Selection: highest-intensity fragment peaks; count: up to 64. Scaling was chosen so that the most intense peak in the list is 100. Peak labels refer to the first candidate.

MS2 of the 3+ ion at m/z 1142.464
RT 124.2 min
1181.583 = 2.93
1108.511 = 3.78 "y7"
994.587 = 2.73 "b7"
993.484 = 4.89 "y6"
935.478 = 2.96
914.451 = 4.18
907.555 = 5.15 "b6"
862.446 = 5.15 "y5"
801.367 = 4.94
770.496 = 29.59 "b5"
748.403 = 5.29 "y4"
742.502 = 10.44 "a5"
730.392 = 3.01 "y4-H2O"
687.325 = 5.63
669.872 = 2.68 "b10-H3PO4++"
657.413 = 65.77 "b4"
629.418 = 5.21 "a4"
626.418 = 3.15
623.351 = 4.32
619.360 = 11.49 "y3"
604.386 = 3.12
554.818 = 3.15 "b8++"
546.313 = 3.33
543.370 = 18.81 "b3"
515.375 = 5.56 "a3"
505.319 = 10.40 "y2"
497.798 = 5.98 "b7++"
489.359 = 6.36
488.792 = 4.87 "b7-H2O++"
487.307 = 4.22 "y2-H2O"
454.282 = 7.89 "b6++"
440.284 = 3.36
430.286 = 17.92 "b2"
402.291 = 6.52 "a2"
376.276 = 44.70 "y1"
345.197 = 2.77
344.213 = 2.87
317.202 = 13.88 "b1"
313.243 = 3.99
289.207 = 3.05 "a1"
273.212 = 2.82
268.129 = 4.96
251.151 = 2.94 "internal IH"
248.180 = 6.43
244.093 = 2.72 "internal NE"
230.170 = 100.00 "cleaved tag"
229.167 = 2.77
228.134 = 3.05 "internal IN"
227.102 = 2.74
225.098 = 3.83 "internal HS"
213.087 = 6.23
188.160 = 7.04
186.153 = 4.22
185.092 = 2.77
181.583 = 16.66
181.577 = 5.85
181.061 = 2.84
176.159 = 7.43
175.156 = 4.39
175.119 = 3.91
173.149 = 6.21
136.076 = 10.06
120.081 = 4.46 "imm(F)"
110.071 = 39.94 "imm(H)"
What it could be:
1) [+229.1629]-SLINIHSNFT[+79.9663]T[+79.9663]EES[+79.9663]C[+57.0215]DDMNENEK[+229.1629] [good, 95%]
Chemical formula: C126[13C]8H214N33[15N]2O59P3S2 | Theoretical neutral mass: 3424.3684 Da | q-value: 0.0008 | Species: Plasmodium falciparum | Neutral mass: 3424.370 Da

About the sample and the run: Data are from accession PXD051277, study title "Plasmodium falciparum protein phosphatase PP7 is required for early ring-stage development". This one is from Plasmodium falciparum 3D7. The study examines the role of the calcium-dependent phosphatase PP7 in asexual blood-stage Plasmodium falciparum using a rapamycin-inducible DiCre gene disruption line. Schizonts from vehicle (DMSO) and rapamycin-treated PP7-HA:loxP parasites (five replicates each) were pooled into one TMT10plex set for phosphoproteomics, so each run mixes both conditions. Saponin-lysed schizont pellets, urea lysis, LysC/trypsin digestion, TMT10plex labelling and pooling, SMOAC (TiO2 then Fe-NTA) phosphopeptide enrichment, basic reversed-phase fractionation; Orbitrap Eclipse with HCD MS2 or SPS-MS3 acquisition. Conditions of this sample: strain: 3D7 DiCre PP7-HA:loxP; material: schizonts (saponin-lysed parasite pellet); medium: RPMI 1640 with Albumax II in human erythrocytes; extract: SMOAC phosphopeptide enrichment, basic reversed-phase fractionation; tmt channels: vehicle (DMSO) vs rapamycin-induced PP7 disruption, 5 each; fraction: fraction 4. Enzymatic digestion was performed using trypsin. The instrument in this experiment was Orbitrap Eclipse; ions were fragmented by HCD.